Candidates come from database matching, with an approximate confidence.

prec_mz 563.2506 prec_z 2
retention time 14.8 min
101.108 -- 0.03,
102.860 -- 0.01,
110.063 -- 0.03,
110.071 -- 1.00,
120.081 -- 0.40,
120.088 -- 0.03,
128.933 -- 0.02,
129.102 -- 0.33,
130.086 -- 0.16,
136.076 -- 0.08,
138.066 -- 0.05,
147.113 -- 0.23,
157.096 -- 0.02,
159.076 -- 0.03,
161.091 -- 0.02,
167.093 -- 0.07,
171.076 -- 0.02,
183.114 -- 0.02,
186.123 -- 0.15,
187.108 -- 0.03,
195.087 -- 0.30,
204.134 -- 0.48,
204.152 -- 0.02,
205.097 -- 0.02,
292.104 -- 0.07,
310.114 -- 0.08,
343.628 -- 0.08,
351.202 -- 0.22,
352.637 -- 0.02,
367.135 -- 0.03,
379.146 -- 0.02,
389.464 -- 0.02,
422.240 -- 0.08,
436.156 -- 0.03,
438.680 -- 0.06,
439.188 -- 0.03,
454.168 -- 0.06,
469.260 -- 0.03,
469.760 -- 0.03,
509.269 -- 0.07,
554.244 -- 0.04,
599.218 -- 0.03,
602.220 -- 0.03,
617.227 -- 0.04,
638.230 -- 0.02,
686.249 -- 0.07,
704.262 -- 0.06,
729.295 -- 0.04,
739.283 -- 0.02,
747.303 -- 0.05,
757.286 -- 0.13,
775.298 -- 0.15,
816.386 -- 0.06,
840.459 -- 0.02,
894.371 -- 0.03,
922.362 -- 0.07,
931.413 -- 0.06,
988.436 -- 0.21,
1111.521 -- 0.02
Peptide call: HGDGSYSAFGK (confidence 99%)
Formula: C49H68N14O17 | Theoretical neutral mass: 1124.4887 Da | Precursor error: -1.8 ppm | Matched intensity: 90% | From protein: Alpha-2-macroglobulin (LOC106580937, A0ABM3DLD8) | Neutral mass: 1124.487 Da
Matched peaks: 101.108 [imm K], 110.071 [imm H], 120.081 [imm F], 129.102 [y1-H2O], 130.086 [y1-NH3], 136.076 [imm Y], 147.113 [y1], 159.076 [int SA], 167.093 [a2], 186.123 [y2-H2O], 187.108 [y2-NH3], 195.087 [b2], 204.134 [y2], 205.097 [int FG], 292.104 [b3-H2O], 310.114 [b3], 343.628 [b7-H2O²⁺], 351.202 [y3], 352.637 [b7²⁺], 367.135 [b4], 379.146 [b8-H2O²⁺], 422.240 [y4], 436.156 [b5-H2O], 454.168 [b5], 509.269 [y5], 554.244 [p-H2O²⁺], 599.218 [b6-H2O], 617.227 [b6], 686.249 [b7-H2O], 704.262 [b7], 747.303 [a8], 757.286 [b8-H2O], 775.298 [b8], 816.386 [y8], 894.371 [a9], 922.362 [b9], 931.413 [y9], 988.436 [y10]

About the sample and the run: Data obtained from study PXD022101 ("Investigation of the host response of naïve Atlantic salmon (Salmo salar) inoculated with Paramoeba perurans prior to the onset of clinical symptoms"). Species of origin: Salmo salar. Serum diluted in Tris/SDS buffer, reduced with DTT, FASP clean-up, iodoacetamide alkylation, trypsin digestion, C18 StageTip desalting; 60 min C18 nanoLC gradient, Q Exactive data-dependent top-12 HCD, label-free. The sample: material: blood serum. Enzyme used for proteolysis: trypsin. Instrument: Q Exactive (fragmentation by HCD).